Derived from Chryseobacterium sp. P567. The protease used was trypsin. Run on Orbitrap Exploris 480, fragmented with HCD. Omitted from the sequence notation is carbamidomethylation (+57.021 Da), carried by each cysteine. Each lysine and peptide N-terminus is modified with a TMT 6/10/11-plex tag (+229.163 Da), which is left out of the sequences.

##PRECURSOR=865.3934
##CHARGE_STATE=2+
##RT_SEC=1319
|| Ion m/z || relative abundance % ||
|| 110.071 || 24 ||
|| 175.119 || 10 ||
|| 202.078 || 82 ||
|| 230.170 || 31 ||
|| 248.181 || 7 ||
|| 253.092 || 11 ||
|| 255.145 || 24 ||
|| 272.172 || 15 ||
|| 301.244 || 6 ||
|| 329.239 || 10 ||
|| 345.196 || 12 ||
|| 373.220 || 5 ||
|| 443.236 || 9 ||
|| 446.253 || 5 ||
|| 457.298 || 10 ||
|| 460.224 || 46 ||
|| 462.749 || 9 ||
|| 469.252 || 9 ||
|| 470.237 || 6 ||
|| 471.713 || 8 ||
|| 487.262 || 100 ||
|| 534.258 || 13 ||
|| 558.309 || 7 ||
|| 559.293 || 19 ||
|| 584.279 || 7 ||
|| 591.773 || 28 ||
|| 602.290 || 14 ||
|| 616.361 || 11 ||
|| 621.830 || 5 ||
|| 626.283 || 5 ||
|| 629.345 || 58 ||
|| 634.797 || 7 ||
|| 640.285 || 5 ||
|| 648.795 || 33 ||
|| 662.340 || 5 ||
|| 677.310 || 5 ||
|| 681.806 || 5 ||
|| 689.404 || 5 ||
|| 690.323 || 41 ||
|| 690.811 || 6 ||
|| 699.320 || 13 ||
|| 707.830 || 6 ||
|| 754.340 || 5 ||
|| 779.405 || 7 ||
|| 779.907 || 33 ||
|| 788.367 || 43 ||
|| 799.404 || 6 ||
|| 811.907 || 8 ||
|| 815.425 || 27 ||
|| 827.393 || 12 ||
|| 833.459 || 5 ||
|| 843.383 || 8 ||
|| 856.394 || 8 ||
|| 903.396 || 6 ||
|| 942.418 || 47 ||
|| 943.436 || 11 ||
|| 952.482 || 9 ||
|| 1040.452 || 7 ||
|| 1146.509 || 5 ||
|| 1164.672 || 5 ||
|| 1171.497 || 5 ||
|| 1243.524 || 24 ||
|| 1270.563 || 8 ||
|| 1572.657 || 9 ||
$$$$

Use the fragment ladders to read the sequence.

Precursor m/z 865.3934, charge 2+, neutral mass 1728.772 Da.

The y ladder begins at 19.018 (water plus a proton) and is read from the C-terminus:
y1 175.119: +156.101 = R
y2 272.172: +97.053 = P
y3 373.220: +101.048 = T
y4 487.262: +114.042 = N
y5 602.290: +115.028 = a mass that would fit D
y6 788.367: +186.077 = W
y7 903.396: +115.029 = D
y8 1040.452: +137.056 = H
y9 1171.497: +131.045 = M
y10 1270.563: +99.066 = V
Beyond the last y ion, up to the whole peptide (MH+): 459.22 = a mass that would fit D + D, after taking off the terminal +229.16

b ions: N-terminus first, starting mass one proton (1.007):
b1 345.196: +344.189 = D with the terminal +229.16
b2 460.224: +115.028 = D
b3 559.293: +99.069 = V
b5 827.393: +268.100 = possibly H + M
b6 942.418: +115.025 = D
b8 1243.524: +301.106 = possibly D + W

Putting the steps together: DDVMHDW<115.028>NTPR. This is not a full sequence.

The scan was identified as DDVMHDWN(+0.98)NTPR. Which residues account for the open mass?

N(+0.98) weighs 115.027, for the gap of 115.028.
The whole peptide comes to 1728.773 Da, against 1728.772 measured.

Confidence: 99%
Interpreted peaks: 110.07 is imm H, 175.12 is y1, 230.17 is cleaved tag, 253.09 is internal-HD, 255.15 is y2-17, 272.17 is y2, 345.20 is b1, 373.22 is y3, 460.22 is b2, 469.25 is y4-18, 470.24 is y4-17, 471.71 is b6(2+), 487.26 is y4, 559.29 is b3, 584.28 is y5-18, 602.29 is y5, 788.37 is y6, 827.39 is b5, 856.39 is parent-18(2+), 903.40 is y7, 942.42 is b6, 1040.45 is y8, 1171.50 is y9, 1243.52 is b8, 1270.56 is y10